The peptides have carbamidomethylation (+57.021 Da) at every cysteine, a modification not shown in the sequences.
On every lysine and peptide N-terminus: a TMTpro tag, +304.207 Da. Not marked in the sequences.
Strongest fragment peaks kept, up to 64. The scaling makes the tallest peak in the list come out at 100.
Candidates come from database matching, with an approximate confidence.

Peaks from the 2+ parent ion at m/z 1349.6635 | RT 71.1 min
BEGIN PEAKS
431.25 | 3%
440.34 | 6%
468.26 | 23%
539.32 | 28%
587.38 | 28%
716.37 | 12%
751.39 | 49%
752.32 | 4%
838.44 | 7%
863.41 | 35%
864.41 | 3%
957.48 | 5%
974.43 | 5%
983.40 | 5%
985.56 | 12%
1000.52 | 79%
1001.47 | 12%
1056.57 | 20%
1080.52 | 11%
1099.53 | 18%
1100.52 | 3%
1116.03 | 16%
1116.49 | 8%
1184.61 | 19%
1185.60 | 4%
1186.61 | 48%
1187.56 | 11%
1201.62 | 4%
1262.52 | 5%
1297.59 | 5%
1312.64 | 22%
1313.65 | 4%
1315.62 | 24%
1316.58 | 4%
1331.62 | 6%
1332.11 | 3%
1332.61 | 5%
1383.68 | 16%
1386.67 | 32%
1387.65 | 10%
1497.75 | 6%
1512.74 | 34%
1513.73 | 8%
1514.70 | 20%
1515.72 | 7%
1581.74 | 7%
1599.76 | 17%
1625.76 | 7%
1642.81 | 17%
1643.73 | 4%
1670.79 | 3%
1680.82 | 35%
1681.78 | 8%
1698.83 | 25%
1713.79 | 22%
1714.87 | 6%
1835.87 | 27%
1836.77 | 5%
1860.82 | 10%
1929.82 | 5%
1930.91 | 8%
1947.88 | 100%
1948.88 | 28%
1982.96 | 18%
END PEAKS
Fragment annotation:
431.25,y3
440.34,a1
468.26,b1
539.32,b2
587.38,y5
716.37,y6
751.39,b4
752.32,b4 13C
838.44,b5
863.41,y7
864.41,y7 13C
957.48,a6
974.43,y17²⁺
983.40,y8-NH3
985.56,b6
1000.52,y8
1001.47,y8 13C
1056.57,b7
1080.52,y19²⁺
1099.53,y9
1100.52,y9 13C
1116.03,y20²⁺
1184.61,b8
1185.60,b8 13C
1186.61,y10
1187.56,y10 13C
1297.59,y11-H2O
1312.64,b9
1313.65,b9 13C
1315.62,y11
1316.58,y11 13C
1383.68,b10
1386.67,y12
1387.65,y12 13C
1497.75,y13-NH3
1512.74,b11
1513.73,b11 13C
1514.70,y13
1515.72,y13 13C
1581.74,b12-H2O
1599.76,b12
1625.76,y14-NH3
1642.81,y14
1643.73,y14 13C
1670.79,a13
1680.82,b13-H2O
1698.83,b13
1713.79,y15
1714.87,y15 13C
1835.87,b14
1836.77,b14 13C
1860.82,y16
1929.82,y17-H2O
1930.91,y17-NH3
1947.88,y17
1948.88,y17 13C
1982.96,b15
Candidate sequences:
- YAPDSFAQQAESVHFEGVQQR | 0.99
Formula: C113[13C]7H177N31[15N]2O38; Precursor error: +0.6 ppm; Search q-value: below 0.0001; From protein: Cholesterol esterase (KY5_5546, A0A291QGF0); Taxon: Streptomyces formicae; Precursor neutral mass: 2697.312 Da; Stretches of unproven order: P3-D4, G17-V18, Q19-R21

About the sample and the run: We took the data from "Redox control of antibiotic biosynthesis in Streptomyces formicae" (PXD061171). The specimen is from Streptomyces formicae. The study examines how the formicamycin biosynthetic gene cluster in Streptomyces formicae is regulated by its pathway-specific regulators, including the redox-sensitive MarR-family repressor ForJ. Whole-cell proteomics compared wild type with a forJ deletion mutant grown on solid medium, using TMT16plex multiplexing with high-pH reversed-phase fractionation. Experimental condition: material: whole-cell biomass; medium: SFM agar; time: 5 days growth. The protease used was trypsin. Fragmentation by CID; spectra measured on Orbitrap Eclipse. Fragments were measured at unit resolution, so match them within 0.5 m/z.